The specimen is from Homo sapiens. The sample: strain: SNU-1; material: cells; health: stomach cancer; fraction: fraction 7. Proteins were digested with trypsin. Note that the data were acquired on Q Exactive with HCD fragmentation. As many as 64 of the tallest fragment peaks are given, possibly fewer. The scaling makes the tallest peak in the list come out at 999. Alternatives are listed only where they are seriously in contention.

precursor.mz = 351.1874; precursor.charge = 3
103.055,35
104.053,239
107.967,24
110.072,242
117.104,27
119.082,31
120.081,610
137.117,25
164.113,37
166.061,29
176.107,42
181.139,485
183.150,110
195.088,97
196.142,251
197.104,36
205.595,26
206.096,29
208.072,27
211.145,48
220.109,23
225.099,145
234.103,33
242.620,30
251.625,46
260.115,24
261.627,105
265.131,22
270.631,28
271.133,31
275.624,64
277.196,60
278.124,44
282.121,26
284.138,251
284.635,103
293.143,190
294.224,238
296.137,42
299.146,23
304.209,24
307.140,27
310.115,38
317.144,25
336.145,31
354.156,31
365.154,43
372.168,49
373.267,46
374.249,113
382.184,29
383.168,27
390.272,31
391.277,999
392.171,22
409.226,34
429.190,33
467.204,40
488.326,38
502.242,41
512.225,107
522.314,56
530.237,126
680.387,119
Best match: FSHGTMPLR[Label:13C(6)]
Estimated confidence: 0.99
Elemental formula: C40[13C]6H72N14O12S; Calculated monoisotopic mass: 1050.5376 Da; Precursor error: +2.6 ppm; Explained intensity: 74%; Bonds covered: 7 of 8; From protein: Very-long-chain enoyl-CoA reductase (TECR, Q9NZ01); Location: 151-159
Assignments:
y3 391.277
immonium F 120.081
y1 181.139
y3++ 196.142
immonium H 110.072
immonium M 104.053
y2 294.224
internal SH 225.099
b5 530.237
y6 680.387
y3-NH3 374.249
internal PL-CO 183.150
b5-H2O 512.225
internal HG 195.088
y2-NH3 277.196
y4 522.314
b3 372.168
internal PL 211.145
y3-H2O 373.267
internal HGT-H2O 278.124
internal HGT 296.137
a5 502.242
y1-NH3 164.113
internal SH-CO 197.104
y7++ 409.226
b4 429.190
b3-H2O 354.156
internal SHGT 383.168
internal SHG 282.121